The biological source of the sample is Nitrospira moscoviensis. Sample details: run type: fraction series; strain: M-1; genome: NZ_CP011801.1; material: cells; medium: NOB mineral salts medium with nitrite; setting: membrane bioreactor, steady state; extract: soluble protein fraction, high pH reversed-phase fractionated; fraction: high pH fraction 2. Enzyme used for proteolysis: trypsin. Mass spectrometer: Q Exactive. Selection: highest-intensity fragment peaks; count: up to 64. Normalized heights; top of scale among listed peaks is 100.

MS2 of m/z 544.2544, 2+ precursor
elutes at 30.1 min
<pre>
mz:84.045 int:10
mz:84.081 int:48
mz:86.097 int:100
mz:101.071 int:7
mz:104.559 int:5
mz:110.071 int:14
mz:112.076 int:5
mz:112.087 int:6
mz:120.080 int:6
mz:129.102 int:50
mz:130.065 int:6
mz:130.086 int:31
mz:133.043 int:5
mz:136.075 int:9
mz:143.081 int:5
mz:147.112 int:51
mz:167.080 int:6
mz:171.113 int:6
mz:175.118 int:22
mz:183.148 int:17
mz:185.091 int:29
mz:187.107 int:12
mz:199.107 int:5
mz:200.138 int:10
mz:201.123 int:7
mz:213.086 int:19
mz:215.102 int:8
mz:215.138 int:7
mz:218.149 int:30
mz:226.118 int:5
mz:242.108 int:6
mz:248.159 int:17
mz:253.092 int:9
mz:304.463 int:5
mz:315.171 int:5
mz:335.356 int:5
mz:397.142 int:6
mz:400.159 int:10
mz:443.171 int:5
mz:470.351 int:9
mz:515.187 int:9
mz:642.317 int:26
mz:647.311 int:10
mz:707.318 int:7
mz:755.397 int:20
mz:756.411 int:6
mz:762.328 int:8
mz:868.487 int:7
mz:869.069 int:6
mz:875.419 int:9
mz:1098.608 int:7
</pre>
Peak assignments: 147.112: y1, 248.159: y2, 647.311: y5, 875.419: y7, 213.086: b2, 129.102: y1-H2O, 130.086: y1-NH3, 707.318: b6-H2O, 185.091: a2, 253.092: int(HD), 400.159: int(DFH), 515.187: int(DFHD), 84.081: imm K-NH3, 86.097: imm L/I, 110.071: imm H, 120.080: imm F
Proposed sequence: DPLDFHDTK (confidence 0.99)
Modifications: none | Formula: C48H70N12O17 | Calculated mass: 1086.4982 Da | Mass error: -3.6 ppm | Matched intensity: 57% | Backbone bonds with an ion: 4 of 8 | Observed mass: 1086.494 Da